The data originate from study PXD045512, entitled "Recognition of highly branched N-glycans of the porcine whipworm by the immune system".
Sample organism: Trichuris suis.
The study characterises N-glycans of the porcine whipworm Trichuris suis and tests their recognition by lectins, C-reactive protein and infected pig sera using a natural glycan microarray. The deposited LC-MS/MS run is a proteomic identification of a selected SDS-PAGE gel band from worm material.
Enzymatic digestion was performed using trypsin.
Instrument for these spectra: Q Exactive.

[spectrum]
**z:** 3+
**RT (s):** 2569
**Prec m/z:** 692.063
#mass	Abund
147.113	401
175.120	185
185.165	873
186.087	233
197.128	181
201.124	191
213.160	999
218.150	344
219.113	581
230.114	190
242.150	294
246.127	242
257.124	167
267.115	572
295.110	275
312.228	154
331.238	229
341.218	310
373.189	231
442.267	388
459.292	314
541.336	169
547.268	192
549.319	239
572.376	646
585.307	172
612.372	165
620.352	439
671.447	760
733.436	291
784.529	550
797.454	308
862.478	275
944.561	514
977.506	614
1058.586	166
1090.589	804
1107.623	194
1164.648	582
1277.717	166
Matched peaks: 147.113 = y1, 218.150 = y2, 459.292 = y4, 572.376 = y5, 671.447 = y6, 784.529 = y7, 944.561 = y8, 1107.623 = y9, 1164.648 = y10, 213.160 = b2, 312.228 = b3, 541.336 = b6, 612.372 = b7, 797.454 = b9, 201.124 = y2-NH3, 442.267 = y4-NH3, 1090.589 = y9-NH3, 185.165 = a2, 186.087 = int. GQ, 230.114 = int. TGA, 242.150 = int. QI, 257.124 = int. AGQ, 341.218 = int. VLQ, 373.189 = int. C(cam)IV
Peptide matches:
- VLVTGAAGQIGYC(cam)IVLQIAK (confidence 99%)
PTMs: carbamidomethylation on C13; Molecular formula: C94H160N24O26S; Calculated monoisotopic mass: 2073.1656 Da; Bonds covered: 14 of 19; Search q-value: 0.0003; Taxon: Trichuris suis; Residues the ladder does not order: V1-L2, T4-A6, G8-Q9, Q17-I18
Likely interfering peptide: YMLDELAAFVGR, 2+, precursor 692.85. Ions: 175.120 = y1, 295.110 = b2, 620.352 = y6, 733.436 = y7, 862.478 = y8, 977.506 = y9